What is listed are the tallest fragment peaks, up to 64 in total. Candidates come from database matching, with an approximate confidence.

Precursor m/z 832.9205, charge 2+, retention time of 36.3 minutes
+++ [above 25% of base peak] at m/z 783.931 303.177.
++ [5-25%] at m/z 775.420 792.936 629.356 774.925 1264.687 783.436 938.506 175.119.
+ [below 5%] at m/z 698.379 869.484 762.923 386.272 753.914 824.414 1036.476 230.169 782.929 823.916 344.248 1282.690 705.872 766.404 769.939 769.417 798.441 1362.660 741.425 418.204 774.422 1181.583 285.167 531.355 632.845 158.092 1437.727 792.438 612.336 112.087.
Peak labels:
112.09: R-NH3 immonium
158.09: y1-NH3
175.12: y1
230.17: cleaved tag
285.17: y3-H2O
303.18: y3
386.27: b1
418.20: y4
612.34: b3-NH3
629.36: b3
632.85: b10-H3PO4^2
698.38: b4-H3PO4
741.43: y7
769.42: b5-H3PO4
783.93: precursor-H3PO4^2
798.44: y8
823.92: precursor-H2O^2
824.41: precursor-H2O^2 iso1
869.48: y9
938.51: y10-H3PO4
1036.48: y10
1181.58: y12-H3PO4
1264.69: b10-H3PO4
1362.66: b10
Leading candidate: [+229.1629]-RQDS[+79.9663]AGPILDGAR
Assignment confidence: near certain, 99%
Modifications: a TMT 6/10/11-plex tag on the N-terminus and phosphorylation on S4
Matched intensity: 74%
Bond coverage: 8 of 12
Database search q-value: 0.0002
Protein: Cingulin-like protein 1 (Cgnl1, Q6AW69)
Taxon: Mus musculus
Neutral mass: 1663.826 Da
Residues the ladder does not order: Q2-D3, P7-L9, G11-A12

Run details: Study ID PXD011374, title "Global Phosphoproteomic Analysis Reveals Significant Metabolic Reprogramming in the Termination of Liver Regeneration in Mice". The sample originates from Mus musculus. Sample conditions: material: liver; extract: phosphopeptides (IMAC enrichment). enzyme=trypsin. Fragmentation: HCD; instrument: Q Exactive Plus.